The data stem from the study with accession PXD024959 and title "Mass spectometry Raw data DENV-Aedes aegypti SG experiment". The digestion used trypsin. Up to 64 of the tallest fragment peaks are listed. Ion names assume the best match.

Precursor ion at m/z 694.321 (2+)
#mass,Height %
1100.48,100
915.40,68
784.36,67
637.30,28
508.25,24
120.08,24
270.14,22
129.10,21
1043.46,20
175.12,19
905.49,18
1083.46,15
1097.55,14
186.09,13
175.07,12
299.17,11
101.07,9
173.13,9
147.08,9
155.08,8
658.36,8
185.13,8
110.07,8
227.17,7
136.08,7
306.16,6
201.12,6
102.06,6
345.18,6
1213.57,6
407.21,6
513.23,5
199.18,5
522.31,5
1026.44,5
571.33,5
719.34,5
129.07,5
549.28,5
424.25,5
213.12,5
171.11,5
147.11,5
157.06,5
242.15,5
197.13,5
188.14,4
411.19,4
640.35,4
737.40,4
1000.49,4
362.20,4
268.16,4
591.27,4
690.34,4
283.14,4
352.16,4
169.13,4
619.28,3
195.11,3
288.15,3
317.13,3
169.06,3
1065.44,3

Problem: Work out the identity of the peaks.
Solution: 175.12: y1, 306.16: y2, 407.21: y3, 508.25: y4, 637.30: y5, 784.36: y6, 915.40: y7, 1043.46: y8, 1100.48: y9, 1213.57: y10, 175.07: b2, 288.15: b3, 345.18: b4, 619.28: y5-H2O, 1026.44: y8-NH3, 513.23: y8-H2O²⁺, 1083.46: y9-NH3, 157.06: b2-H2O, 270.14: b3-H2O, 147.08: a2, 171.11: int IG, 173.13: int SI-CO, 186.09: int GQ, 201.12: int SI, 299.17: int IGQ, 317.13: int GQM, 101.07: imm Q, 102.06: imm E, 120.08: imm F

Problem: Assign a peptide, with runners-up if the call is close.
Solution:
* SSIGQMFETTMR (0.99)

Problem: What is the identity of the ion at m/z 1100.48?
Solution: It is y9 at m/z 1100.48: the last 9 residues (GQMFETTMR), charge 1+.

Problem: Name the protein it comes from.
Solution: Genome polyprotein (A0A1S6Q9R3, Dengue virus), residues 676 to 687; number of other genes with the same peptide: 397.

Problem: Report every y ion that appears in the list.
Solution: y1, y2, y3, y4, y5, y6, y7, y8, y9 and y10.